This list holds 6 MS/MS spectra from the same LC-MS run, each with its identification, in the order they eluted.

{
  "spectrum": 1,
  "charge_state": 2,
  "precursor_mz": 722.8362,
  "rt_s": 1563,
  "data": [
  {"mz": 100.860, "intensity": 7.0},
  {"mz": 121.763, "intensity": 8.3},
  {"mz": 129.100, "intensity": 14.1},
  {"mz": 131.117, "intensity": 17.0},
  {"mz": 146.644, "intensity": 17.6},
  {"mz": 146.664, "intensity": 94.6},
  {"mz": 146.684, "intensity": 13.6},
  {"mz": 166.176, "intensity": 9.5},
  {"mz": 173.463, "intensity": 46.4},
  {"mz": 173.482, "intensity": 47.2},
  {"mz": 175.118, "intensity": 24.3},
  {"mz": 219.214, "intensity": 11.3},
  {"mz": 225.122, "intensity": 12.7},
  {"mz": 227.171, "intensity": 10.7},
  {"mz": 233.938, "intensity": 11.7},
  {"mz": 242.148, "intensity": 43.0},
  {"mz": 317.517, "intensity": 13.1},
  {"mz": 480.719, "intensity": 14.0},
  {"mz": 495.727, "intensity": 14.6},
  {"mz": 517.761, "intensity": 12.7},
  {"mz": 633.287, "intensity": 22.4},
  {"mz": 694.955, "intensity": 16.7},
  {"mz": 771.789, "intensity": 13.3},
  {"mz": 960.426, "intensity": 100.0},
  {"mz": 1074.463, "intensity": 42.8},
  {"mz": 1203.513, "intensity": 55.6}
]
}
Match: LQENPTEQNSER
Assignment confidence: very likely
Precursor error: -0.8 ppm
Organism: Labeo rohita
Peak labels:
  175.12 y1
  225.12 b2-NH3
  242.15 b2
  480.72 y8^2+
  633.29 y5
  960.43 y8
  1074.46 y9
  1203.51 y10

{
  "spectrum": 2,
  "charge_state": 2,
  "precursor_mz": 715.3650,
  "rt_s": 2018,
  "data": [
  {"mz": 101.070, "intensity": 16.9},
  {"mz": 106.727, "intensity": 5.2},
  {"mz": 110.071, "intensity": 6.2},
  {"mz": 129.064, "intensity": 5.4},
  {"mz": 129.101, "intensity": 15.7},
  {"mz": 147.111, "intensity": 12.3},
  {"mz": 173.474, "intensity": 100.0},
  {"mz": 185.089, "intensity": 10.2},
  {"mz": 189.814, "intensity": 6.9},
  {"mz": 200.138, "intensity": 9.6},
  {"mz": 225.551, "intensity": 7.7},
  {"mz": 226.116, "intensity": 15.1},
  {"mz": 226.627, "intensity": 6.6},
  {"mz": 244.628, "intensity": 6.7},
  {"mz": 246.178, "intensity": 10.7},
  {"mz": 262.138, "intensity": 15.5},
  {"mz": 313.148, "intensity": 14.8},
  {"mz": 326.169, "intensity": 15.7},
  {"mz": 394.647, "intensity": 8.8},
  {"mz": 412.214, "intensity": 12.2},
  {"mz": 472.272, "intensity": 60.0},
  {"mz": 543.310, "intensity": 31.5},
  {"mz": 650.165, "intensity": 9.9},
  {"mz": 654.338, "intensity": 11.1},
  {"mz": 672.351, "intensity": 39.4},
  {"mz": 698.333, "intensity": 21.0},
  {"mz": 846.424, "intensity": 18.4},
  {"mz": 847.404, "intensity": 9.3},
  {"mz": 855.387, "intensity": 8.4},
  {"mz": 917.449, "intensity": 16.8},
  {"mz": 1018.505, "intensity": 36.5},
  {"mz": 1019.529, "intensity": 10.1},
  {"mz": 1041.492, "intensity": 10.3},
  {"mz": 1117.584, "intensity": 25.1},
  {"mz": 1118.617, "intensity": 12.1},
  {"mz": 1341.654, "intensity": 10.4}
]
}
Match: SPQVTATNAQADVK
Assignment confidence: very likely
Precursor error: -3.8 ppm
Peak labels:
  101.07 Imm-Q
  129.10 y1-H2O
  147.11 y1
  185.09 b2
  246.18 y2
  313.15 b3
  412.21 b4
  846.42 y8
  917.45 y9
  1018.51 y10
  1117.58 y11

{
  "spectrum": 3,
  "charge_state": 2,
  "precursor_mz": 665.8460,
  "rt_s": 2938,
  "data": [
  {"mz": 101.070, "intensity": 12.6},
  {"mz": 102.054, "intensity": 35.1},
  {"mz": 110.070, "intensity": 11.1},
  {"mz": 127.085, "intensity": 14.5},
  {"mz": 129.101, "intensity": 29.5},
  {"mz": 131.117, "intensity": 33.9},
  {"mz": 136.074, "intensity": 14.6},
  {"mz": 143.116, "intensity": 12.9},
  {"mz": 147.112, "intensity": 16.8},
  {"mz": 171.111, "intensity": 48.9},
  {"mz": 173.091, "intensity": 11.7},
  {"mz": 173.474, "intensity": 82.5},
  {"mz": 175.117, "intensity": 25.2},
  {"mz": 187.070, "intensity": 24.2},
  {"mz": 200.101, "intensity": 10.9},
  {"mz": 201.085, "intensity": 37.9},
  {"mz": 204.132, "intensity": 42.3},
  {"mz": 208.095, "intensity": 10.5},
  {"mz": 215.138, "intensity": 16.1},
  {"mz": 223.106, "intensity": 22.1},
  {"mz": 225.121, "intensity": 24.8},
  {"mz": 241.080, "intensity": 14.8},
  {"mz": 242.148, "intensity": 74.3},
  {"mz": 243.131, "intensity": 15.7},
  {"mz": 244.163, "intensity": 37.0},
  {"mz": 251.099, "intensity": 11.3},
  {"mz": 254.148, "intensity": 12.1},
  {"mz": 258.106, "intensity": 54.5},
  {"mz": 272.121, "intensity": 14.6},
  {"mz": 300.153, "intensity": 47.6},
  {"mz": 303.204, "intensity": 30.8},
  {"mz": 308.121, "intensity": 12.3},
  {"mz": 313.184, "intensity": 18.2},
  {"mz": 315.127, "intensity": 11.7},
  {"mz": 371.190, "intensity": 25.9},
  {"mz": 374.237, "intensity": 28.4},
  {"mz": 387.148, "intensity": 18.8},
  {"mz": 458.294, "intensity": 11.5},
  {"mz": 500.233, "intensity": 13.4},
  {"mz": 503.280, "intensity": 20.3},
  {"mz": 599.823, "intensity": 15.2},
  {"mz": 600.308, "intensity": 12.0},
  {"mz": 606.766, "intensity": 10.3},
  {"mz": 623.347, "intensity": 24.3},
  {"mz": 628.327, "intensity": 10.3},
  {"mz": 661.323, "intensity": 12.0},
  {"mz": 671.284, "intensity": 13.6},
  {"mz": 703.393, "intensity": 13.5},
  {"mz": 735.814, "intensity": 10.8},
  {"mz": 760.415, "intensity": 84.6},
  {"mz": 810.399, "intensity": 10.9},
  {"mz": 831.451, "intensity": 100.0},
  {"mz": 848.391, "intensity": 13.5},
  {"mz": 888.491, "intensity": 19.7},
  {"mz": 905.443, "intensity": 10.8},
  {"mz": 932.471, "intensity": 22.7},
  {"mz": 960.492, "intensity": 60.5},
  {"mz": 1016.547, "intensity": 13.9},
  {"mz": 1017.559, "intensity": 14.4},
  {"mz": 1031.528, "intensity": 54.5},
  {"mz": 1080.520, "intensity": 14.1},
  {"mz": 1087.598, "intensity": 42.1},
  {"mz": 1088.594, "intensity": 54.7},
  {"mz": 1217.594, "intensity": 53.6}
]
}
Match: IGEAEAGSIEAVGK
Assignment confidence: near certain
Precursor error: -0.1 ppm
Peak labels:
  102.05 Imm-E
  129.10 y1-H2O
  143.12 a2
  147.11 y1
  171.11 b2
  204.13 y2
  258.11 int. GEA
  272.12 int. AEA
  300.15 b3
  303.20 y3
  371.19 b4
  374.24 y4
  387.15 int. GEAE
  500.23 b5
  503.28 y5
  703.39 y7
  760.42 y8
  810.40 b9-H2O
  831.45 y9
  960.49 y10
  1031.53 y11
  1217.59 y13

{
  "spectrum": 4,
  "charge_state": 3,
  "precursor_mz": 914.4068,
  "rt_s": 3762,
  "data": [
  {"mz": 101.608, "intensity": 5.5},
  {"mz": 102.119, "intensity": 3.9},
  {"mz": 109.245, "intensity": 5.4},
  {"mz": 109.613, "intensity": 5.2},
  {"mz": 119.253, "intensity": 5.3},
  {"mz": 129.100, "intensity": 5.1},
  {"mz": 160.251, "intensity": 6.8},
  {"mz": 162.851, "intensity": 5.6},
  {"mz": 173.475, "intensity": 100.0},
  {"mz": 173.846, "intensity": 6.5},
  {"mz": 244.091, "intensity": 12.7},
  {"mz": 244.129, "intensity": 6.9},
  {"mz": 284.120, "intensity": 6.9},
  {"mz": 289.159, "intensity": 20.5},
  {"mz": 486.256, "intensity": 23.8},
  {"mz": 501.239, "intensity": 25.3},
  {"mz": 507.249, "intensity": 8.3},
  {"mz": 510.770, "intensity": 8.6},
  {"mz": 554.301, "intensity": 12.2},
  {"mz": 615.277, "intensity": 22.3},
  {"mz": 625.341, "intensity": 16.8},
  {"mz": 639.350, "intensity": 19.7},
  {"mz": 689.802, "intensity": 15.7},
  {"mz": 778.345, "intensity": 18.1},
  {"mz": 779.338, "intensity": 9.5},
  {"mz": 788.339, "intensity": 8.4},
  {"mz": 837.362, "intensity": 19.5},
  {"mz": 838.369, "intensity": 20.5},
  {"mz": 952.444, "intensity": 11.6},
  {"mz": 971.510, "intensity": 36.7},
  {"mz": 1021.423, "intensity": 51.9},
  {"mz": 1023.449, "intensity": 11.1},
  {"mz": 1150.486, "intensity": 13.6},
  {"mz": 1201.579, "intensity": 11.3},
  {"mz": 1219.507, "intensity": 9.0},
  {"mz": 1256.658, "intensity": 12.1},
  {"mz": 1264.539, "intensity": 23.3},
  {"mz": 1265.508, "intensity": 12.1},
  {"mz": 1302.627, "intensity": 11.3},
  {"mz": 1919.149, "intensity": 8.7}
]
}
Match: GTGGGTFDDKDLVDVNEGGEYNPDGGR
Assignment confidence: very likely
Precursor error: +5.0 ppm
Peak labels:
  244.09 int. EGG
  289.16 y3
  501.24 y5
  615.28 y6
  689.80 b14^2+
  778.35 y7
  837.36 y16-NH3^2+
  1021.42 y10
  1150.49 y11

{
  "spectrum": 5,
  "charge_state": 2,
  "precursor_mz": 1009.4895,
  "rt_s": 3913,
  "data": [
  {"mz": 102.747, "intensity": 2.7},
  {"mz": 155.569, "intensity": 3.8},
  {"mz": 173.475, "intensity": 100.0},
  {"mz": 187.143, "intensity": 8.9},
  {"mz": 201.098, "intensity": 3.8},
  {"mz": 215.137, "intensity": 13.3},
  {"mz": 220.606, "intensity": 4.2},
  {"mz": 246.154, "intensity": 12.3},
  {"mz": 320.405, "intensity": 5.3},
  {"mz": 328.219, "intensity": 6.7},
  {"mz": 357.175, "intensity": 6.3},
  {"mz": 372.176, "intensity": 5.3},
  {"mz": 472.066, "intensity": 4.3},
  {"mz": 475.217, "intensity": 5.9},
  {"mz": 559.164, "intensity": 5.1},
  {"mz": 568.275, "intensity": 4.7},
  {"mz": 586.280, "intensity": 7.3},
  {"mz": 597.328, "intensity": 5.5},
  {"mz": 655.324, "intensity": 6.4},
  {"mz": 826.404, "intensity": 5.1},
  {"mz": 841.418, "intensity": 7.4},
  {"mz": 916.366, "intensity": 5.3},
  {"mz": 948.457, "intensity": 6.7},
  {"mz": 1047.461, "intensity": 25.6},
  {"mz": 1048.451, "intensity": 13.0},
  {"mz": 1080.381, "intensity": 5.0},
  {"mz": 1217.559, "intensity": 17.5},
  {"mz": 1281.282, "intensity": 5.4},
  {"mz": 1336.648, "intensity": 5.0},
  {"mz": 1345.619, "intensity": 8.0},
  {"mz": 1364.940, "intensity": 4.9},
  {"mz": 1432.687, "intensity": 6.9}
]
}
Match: TLIEESQGIGDDTALNDAR
Assignment confidence: very likely
Precursor error: +2.2 ppm
Organism: Labeo rohita
Peak labels:
  187.14 a2
  215.14 b2
  246.15 y2
  328.22 b3
  475.22 y4
  655.32 b6-H2O
  1047.46 y10
  1217.56 y12
  1345.62 y13

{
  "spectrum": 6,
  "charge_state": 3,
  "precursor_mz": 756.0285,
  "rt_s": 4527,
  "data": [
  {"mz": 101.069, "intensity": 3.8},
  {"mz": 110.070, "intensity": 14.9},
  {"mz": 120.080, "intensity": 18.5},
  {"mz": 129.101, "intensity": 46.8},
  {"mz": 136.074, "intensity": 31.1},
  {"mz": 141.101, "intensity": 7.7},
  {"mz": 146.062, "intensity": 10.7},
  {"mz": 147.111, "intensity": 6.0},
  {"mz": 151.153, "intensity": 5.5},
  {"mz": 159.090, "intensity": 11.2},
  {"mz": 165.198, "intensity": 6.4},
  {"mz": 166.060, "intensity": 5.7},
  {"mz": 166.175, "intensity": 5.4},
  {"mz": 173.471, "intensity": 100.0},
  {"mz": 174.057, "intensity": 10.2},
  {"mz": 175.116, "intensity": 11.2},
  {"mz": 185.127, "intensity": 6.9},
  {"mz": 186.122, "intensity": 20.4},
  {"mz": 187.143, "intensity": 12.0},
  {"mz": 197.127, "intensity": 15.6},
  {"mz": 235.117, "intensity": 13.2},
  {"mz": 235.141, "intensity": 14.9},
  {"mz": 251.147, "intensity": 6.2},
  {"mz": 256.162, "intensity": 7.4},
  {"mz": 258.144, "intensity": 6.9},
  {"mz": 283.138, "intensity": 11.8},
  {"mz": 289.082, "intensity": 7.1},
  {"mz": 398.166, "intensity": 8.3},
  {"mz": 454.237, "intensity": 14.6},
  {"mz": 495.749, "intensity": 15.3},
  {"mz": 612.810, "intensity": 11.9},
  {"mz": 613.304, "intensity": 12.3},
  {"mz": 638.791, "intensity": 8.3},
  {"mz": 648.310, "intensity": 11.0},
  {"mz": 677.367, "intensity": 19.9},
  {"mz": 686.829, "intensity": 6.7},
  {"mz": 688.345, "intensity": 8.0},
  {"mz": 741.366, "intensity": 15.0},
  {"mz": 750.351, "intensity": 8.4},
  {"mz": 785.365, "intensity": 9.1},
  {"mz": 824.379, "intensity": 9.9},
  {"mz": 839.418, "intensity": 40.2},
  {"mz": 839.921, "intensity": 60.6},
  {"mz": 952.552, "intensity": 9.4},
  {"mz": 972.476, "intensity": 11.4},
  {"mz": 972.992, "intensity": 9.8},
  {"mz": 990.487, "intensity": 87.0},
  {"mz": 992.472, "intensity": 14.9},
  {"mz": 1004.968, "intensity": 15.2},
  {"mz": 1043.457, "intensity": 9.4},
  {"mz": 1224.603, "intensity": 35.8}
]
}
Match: [+42.0106]-MDDGKPVWAPHPTDGFQLGR
Assignment confidence: very likely
Precursor error: -0.0 ppm
Peak labels:
  101.07 Imm-Q
  110.07 Imm-H
  120.08 Imm-F
  146.06 a1
  159.09 Imm-W
  174.06 b1
  175.12 y1
  289.08 b2
  495.75 y9^2+
  612.81 y11^2+
  638.79 b11^2+
  648.31 y12^2+
  677.37 y6
  741.37 y13^2+
  750.35 p-NH3^3+
  785.37 b7
  839.42 y15^2+
  839.92 y15^2+ M+1
  972.48 y9-H2O
  990.49 y9
  1224.60 y11

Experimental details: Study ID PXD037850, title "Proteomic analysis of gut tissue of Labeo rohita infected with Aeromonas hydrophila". The sample under study is from Labeo rohita. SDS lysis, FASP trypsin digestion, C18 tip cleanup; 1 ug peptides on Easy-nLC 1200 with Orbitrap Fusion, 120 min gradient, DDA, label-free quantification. Sample details: material: intestine tissue; treatment: vehicle (PBS injection); time: 48 hours post infection. Proteolytic enzyme: trypsin. For these measurements the instrument was Orbitrap Fusion and fragmentation was done by HCD.